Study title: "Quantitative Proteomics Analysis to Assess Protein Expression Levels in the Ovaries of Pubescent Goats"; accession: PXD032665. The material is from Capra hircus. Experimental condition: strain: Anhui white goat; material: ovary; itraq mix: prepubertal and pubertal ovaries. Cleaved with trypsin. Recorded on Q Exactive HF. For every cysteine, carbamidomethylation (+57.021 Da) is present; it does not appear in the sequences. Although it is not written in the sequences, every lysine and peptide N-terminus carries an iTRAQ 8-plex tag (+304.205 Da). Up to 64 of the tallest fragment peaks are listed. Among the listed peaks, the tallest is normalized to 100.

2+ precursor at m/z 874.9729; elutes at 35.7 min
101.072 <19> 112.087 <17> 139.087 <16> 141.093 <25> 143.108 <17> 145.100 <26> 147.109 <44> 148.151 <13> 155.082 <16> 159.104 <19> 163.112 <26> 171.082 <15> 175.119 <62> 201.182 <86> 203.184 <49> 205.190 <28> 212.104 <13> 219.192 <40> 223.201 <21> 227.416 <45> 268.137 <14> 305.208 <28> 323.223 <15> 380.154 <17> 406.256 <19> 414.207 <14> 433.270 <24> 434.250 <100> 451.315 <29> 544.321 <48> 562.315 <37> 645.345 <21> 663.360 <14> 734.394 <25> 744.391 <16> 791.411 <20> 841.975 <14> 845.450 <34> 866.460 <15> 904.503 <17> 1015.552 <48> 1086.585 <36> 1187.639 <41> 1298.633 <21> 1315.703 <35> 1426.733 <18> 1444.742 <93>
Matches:
1. EQTAGLTAELQQR [firm]
Modifications: only the fixed ones; Formula: C66[13C]7H125N22[15N]O26; Precursor error: -3.4 ppm; Bonds covered: 9 of 12; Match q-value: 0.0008; From protein: GRIP1 associated protein 1 (GRIPAP1, A0A452G5X5); Residues: 361-373; Measured neutral mass: 1747.931 Da; Order not fixed by the main ion series: A8-E9, L10-Q12
Assigned peaks: 101.07 = imm Q | 112.09 = imm R-17 | 175.12 = y1 | 406.26 = a1 | 414.21 = y3-17 | 434.25 = b1 | 544.32 = y4 | 562.32 = b2 | 645.35 = b3-18 | 663.36 = b3 | 734.39 = b4 | 744.39 = y6 | 791.41 = b5 | 845.45 = y7 | 866.46 = precursor-17(2+) | 904.50 = b6 | 1015.55 = y9 | 1086.59 = y10 | 1187.64 = y11 | 1315.70 = y12